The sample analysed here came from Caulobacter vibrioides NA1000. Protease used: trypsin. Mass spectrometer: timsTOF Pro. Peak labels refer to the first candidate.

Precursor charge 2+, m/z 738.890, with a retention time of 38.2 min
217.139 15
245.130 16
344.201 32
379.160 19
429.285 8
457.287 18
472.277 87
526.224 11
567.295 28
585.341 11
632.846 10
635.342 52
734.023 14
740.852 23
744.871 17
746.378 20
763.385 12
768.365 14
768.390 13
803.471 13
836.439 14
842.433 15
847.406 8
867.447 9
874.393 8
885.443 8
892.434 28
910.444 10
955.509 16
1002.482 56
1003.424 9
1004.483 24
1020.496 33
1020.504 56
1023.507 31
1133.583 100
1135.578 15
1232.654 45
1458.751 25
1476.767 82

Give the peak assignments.
* 472.28 = y(4)
* 635.34 = y(5) +Y
* 763.39 = y(6) +Q
* 892.43 = y(7) +E
* 1020.50 = y(8) +Q
* 1133.58 = y(9) +I
* 567.30 = y(9)++
* 1232.65 = y(10) +V
* 245.13 = b(2) +LM
* 344.20 = b(3) +V
* 457.29 = b(4) +I
* 585.34 = b(5) +Q
* 842.43 = b(7) +EQ
* 746.38 = y(6)-NH3
* 1002.48 = y(8)-H2O
* 217.14 = a(2)
* 1476.77 = parent

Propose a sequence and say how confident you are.
LMVIQEQYPDLK
Probability correct: 99%
Runners-up: -

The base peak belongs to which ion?
m/z 1133.583 is assigned as y(9), that is, the last 9 residues (IQEQYPDLK), charge 1+.

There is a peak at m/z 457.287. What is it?
m/z 457.287 represents b(4), namely the first 4 residues (LMVI), charge 1+.

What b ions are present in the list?
b2, b3, b4, b5 and b7.